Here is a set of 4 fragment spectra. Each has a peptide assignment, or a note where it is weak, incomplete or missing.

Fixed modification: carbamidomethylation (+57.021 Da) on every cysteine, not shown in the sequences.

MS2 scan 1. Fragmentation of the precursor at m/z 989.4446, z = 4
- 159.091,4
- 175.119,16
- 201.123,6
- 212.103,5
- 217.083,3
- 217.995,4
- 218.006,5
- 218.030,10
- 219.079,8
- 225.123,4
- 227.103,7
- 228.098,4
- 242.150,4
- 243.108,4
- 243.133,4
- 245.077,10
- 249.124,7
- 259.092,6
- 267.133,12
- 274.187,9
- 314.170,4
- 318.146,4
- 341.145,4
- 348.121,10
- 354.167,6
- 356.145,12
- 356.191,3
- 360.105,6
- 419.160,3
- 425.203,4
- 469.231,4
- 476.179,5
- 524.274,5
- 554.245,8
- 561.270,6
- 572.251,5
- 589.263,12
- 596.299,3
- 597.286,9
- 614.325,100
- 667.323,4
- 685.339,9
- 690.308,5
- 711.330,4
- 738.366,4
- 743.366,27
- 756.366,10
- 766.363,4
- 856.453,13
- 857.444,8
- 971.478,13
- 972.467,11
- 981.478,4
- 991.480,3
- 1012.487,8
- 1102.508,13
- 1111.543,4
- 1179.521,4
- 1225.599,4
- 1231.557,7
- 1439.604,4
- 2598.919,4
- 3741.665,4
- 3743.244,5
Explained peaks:
- 175.119: y1 +R
- 274.187: y2 +V
- 614.325: y5 +PNE
- 743.366: y6 +E
- 856.453: y7 +L
- 971.478: y8 +D
- 1102.508: y9 +M
- 1231.557: y10 +E
- 259.092: b2 +EE
- 572.251: b5 +LAE
- 685.339: b6 +L
- 756.366: b7 +A
- 1012.487: b9 +QQ
- 1225.599: b11 +VN
- 354.167: b3-H2O
- 425.203: b4-H2O
- 554.245: b5-H2O
- 667.323: b6-H2O
- 738.366: b7-H2O
- 212.103: int(NP)
- 217.083: int(ED-CO)
- 225.123: int(EL-H2O)
- 227.103: int(PE)
- 242.150: int(IQ)
- 243.133: int(EL)
- 245.077: int(ED)
- 314.170: int(ELA)
- 341.145: int(NPE)
- 356.145: int(PEE)
- 356.191: int(QQV)
- 360.105: int(DED)
- 469.231: int(PEEI)
- 597.286: int(PEEIQ)
Interpretation: EELAELAQQVNPEEIQLGEDEDEDEMDLEPNEVR
P(correct): 90%

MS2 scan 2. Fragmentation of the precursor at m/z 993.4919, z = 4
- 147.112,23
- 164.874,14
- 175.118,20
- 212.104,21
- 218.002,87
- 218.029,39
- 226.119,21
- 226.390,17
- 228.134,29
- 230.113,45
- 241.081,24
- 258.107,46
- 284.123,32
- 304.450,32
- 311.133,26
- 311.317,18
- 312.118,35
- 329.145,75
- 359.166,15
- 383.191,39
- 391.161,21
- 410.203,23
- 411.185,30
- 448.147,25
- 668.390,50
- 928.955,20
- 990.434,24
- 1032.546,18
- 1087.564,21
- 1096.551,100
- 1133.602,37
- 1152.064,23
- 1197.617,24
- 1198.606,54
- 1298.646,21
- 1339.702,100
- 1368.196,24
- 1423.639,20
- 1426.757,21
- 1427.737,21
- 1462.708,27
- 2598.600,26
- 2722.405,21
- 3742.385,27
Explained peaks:
- 147.112: y1 +K
- 668.390: y6
- 1096.551: y10
- 1197.617: y11 +T
- 258.107: b2 +QE
- 329.145: b3 +A
- 1198.606: y21-NH3++
- 241.081: b2-NH3
- 311.133: b3-H2O
- 312.118: b3-NH3
- 410.203: b4-H2O
- 411.185: b4-NH3
- 230.113: a2
- 284.123: int(PGE)
- 391.161: int(FEN)
Interpretation: QEAVFENLDKPGETQVISYEM[Oxidation]LHVTPPM[Oxidation]SPPDVLK
P(correct): 60%
Alternatives: other - 40%

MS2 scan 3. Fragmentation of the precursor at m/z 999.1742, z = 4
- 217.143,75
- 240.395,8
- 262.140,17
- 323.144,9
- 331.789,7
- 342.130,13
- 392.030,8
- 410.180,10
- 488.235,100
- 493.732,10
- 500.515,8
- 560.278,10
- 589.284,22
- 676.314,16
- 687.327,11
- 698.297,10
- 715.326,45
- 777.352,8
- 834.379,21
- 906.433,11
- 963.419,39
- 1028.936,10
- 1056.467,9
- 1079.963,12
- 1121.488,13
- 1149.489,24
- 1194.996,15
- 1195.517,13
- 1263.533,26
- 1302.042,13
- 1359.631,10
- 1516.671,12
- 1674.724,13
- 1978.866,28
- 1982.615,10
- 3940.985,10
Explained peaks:
- 262.140: y2 +DK
- 488.235: y4 +PE
- 589.284: y5 +T
- 676.314: y6 +S
- 777.352: y7 +T
- 834.379: y8 +G
- 963.419: y9 +E
- 1149.489: y11 +GE
- 1263.533: y12 +N
- 715.326: b6
- 1028.936: b17++
- 1302.042: b22++
- 342.130: b3-NH3
- 698.297: b6-NH3
- 687.327: a6
Interpretation: KDDENIPM[Oxidation]ETEETHLEETTESQQNGEEGTSTPEDK
P(correct): 90%

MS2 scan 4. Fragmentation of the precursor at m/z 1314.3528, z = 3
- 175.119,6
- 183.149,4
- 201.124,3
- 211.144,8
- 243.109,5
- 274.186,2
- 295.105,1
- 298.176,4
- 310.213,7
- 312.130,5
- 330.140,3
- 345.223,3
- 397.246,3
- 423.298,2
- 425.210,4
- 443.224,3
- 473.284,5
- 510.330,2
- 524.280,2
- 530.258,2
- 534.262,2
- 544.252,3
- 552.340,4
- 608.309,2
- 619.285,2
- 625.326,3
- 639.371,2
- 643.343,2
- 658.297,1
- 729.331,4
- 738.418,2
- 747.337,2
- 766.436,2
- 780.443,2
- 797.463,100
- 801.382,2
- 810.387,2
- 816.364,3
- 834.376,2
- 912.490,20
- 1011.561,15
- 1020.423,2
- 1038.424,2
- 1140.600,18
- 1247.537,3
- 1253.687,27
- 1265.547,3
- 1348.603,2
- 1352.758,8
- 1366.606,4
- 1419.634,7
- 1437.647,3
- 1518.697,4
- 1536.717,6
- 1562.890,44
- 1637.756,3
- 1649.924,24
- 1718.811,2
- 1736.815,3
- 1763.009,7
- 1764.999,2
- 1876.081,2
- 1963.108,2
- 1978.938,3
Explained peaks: no assignments
Interpretation: unknown

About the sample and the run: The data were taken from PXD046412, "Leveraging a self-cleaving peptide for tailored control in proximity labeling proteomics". Material from Homo sapiens was analysed. Sample details: material: cells; extract: streptavidin pull-down of biotinylated proteins. The peptides result from digestion with trypsin. Tandem mass spectra were obtained on Q Exactive HF. Multiply charged fragments may be listed at their singly charged m/z, since the data were charge-deconvoluted.